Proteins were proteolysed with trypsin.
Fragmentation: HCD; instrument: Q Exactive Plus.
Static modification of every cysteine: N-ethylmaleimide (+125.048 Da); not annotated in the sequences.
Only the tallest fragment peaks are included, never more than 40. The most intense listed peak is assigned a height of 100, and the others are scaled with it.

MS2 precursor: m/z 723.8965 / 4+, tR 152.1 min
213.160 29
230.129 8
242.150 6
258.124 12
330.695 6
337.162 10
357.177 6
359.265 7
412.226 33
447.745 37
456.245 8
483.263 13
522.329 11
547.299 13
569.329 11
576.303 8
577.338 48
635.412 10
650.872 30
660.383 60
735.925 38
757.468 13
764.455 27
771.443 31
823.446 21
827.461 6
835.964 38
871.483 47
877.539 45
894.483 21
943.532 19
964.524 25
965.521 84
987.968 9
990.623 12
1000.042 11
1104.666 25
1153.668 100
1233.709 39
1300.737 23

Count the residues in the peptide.
It contains 27 residues.

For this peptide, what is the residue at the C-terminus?
K, that is, lysine.

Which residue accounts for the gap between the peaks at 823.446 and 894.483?
Difference 71.037, in line with alanine (A) (residue mass 71.037).

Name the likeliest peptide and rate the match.
GHAAPILYAAWAEAGLFPIADLNNLRK
Assignment confidence: high, 99%

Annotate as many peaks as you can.
- 230.129: internal-AW-CO
- 242.150: internal-AGL
- 258.124: internal-AW
- 330.695: b7^2
- 337.162: b4
- 412.226: b8^2
- 447.745: b9^2
- 483.263: b10^2
- 547.299: b6
- 576.303: b11^2
- 577.338: y10^2
- 650.872: y11^2
- 660.383: b7
- 735.925: y13^2
- 757.468: y6
- 771.443: y14^2
- 823.446: b8
- 835.964: y15^2
- 871.483: y16^2
- 894.483: b9
- 943.532: y8
- 964.524: y17^2
- 965.521: b10
- 1000.042: y18^2
- 1153.668: y10
- 1300.737: y11

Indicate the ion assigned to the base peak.
The ion at m/z 1153.668 is y10, corresponding to the last 10 residues (PIADLNNLRK), charge 1+.